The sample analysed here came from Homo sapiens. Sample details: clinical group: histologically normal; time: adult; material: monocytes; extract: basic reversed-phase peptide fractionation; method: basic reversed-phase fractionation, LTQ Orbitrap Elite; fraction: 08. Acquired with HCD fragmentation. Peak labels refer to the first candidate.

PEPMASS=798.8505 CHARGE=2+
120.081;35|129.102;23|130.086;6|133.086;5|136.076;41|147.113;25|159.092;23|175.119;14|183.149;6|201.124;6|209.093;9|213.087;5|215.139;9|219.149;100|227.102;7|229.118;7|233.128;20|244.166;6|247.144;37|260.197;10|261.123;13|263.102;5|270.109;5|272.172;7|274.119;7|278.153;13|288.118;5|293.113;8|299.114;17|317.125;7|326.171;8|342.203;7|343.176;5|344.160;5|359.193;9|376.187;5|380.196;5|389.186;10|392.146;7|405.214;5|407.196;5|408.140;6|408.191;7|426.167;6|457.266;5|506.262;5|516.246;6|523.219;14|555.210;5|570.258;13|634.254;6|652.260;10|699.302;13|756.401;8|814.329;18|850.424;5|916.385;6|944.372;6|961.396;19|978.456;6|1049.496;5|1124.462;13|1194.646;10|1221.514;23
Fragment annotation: y1 +K (147.113); y2 +M (278.153); y3 +E (407.196); y4 +Y (570.258); y5 +E (699.302); y6 +D (814.329); y7 +F (961.396); y8 +Y (1124.462); y9 +P (1221.514); b2 +FV (247.144); b3 +E (376.187); y1-H2O (129.102); y1-NH3 (130.086); y2-NH3 (261.123); y3-H2O (389.186); y7-NH3 (944.372); a2 (219.149); int VE-CO (201.124); int EP-H2O (209.093); int EP (227.102); int VE (229.118); int FD (263.102); int EY (293.113); int VEP (326.171); int FDE (392.146); int DEY (408.140); int PYF (408.191); int YFD (426.167); int PYFD (523.219); int YFDE (555.210); int PYFDE (652.260); immonium F (120.081); immonium Y (136.076)
Top hit: FVEPYFDEYEMK
Probability correct: 99%
Mods: none
Monoisotopic mass: 1595.6854 Da
Precursor mass error: +0.7 ppm
Matched intensity: 68%
Bond coverage: 10 of 11
Protein's organism: Homo sapiens
Observed mass: 1595.686 Da
Residues whose order the peaks leave open: F1-V2